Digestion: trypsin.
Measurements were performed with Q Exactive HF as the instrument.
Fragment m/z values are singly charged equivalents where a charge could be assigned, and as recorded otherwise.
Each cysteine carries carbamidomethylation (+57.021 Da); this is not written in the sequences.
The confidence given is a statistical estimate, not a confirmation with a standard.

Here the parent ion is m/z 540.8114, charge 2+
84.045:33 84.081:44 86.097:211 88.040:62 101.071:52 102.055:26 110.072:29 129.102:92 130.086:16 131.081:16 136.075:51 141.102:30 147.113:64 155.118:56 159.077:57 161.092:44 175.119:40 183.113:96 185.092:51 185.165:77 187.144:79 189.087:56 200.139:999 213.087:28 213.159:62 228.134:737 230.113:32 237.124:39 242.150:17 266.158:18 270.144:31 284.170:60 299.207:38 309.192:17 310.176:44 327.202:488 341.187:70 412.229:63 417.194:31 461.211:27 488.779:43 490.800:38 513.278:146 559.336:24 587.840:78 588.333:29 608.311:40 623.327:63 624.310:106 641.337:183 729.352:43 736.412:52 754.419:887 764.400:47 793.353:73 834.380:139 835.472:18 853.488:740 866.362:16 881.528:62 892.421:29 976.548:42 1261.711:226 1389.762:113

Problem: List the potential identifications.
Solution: NLVLQTAGHK (high, 99%)

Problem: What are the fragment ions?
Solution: 84.045: imm. Q-NH3; 84.081: imm. K-NH3; 86.097: imm. L/I; 101.071: imm. Q; 110.072: imm. H; 129.102: y1-H2O; 130.086: y1-NH3; 147.113: y1; 185.165: int LV-CO; 200.139: a2; 213.159: int LV; 228.134: b2; 230.113: int QT; 242.150: int LQ; 284.170: y2; 299.207: a3; 309.192: b3-H2O; 310.176: b3-NH3; 327.202: b3; 412.229: y4; 513.278: y5; 623.327: y6-H2O; 624.310: y6-NH3; 641.337: y6; 736.412: y7-H2O; 754.419: y7; 835.472: y8-H2O; 853.488: y8

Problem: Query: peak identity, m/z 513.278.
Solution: It is y5 at m/z 513.278: the last 5 residues (TAGHK), charge 1+.

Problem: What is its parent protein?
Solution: Phosphoenolpyruvate carboxylase 3 (PPC3, Q84VW9), residues 866 to 875; number of other genes with the same peptide: 1.

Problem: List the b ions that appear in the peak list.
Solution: b2 and b3.